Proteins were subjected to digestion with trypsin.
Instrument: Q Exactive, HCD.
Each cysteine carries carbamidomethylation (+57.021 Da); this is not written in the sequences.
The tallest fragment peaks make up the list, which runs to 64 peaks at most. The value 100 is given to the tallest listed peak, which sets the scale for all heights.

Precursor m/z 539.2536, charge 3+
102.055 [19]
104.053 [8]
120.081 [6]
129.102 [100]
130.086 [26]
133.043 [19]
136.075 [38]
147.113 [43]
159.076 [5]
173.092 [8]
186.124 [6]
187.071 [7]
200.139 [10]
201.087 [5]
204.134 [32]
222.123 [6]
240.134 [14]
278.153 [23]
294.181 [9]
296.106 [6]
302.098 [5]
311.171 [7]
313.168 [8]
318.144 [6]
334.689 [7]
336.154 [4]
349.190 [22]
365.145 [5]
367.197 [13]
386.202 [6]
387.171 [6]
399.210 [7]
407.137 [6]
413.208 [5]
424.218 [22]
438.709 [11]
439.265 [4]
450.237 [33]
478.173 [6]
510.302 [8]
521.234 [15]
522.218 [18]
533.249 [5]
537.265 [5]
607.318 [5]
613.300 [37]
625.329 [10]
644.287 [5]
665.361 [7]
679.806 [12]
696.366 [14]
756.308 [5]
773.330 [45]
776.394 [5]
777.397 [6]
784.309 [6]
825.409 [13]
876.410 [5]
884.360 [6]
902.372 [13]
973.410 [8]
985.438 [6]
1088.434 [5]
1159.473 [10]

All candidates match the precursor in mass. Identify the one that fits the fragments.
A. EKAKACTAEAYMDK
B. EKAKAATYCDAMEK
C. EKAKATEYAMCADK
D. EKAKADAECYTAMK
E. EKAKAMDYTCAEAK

D. Matched fragment ions of the b and y series: 6 for A, 5 for B, 5 for C, 13 for D and 5 for E.

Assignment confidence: 99%
Ions assigned:
102.055	a1
104.053	imm(M)
129.102	y1-H2O
130.086	y1-NH3
133.043	imm(C(cam))
136.075	imm(Y)
147.113	y1
159.076	internal-AD-CO
173.092	internal-TA
187.071	internal-AD
200.139	internal-KA
201.087	internal-AE
240.134	b2-H2O
278.153	y2
311.171	b3-H2O
313.168	b6-H2O++
318.144	internal-YTA-H2O
336.154	internal-YTA
349.190	y3
386.202	internal-AKAD
387.171	y6++
413.208	b8-H2O++
439.265	b4-H2O
450.237	y4
510.302	b5-H2O
533.249	precursor-H2O+++
613.300	y5
625.329	b6-H2O
644.287	y11++
679.806	y12++
696.366	b7-H2O
756.308	y6-NH3
773.330	y6
825.409	b8-H2O
884.360	y7-H2O
902.372	y7
973.410	y8
985.438	b9-H2O
1088.434	y9
1159.473	y10